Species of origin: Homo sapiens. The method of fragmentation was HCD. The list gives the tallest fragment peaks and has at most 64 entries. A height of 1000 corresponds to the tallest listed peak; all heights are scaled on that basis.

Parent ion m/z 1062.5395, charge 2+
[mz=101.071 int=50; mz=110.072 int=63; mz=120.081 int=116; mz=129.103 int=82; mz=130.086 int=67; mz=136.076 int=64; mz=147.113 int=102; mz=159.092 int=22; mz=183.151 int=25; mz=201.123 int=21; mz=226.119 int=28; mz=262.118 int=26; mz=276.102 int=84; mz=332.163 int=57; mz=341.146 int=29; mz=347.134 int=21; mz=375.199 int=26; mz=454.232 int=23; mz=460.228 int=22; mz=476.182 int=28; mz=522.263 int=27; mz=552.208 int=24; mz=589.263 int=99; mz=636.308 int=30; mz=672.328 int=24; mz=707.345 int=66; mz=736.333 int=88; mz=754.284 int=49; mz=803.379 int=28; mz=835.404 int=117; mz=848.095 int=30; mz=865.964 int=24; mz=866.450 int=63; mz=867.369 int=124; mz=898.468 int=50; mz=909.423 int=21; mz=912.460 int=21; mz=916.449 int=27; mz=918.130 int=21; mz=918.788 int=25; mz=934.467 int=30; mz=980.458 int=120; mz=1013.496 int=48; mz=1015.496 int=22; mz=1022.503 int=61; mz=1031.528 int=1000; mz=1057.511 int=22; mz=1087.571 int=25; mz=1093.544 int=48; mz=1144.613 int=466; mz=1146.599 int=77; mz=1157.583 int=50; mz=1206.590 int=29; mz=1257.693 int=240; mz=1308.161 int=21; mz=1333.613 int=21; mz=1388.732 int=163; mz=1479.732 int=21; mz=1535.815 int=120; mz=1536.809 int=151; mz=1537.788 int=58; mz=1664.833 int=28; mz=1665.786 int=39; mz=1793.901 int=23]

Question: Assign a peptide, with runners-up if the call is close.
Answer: LAM[Oxidation]QEFMILPVGAANFREA, probability 0.99

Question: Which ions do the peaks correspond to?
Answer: 101.071 (imm Q); 120.081 (imm F); 262.118 (int(NF)); 276.102 (int(M[Oxidation]Q)); 332.163 (b3); 375.199 (y3); 460.228 (b4); 476.182 (int(AM[Oxidation]QE)); 522.263 (y4); 552.208 (int(M[Oxidation]QEF)); 589.263 (b5); 636.308 (y5); 707.345 (y6); 736.333 (b6); 803.379 (b7-CH4SO); 835.404 (y8); 867.369 (b7); 916.449 (y9-H2O); 934.467 (y9); 980.458 (b8); 1013.496 (y10-H2O); 1031.528 (y10); 1093.544 (b9); 1144.613 (y11); 1257.693 (y12); 1388.732 (y13); 1535.815 (y14); 1536.809 (y14 iso1); 1664.833 (y15)

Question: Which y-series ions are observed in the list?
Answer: y3, y4, y5, y6, y8, y9, y10, y11, y12, y13, y14 and y15.

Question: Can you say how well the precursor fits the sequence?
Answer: The m/z should be 1062.5345 in theory, so the error is +4.7 ppm.

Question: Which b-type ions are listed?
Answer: b3, b4, b5, b6, b7, b8 and b9.

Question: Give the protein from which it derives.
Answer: Alpha-enolase (ENO1, P06733), residues 163 to 181.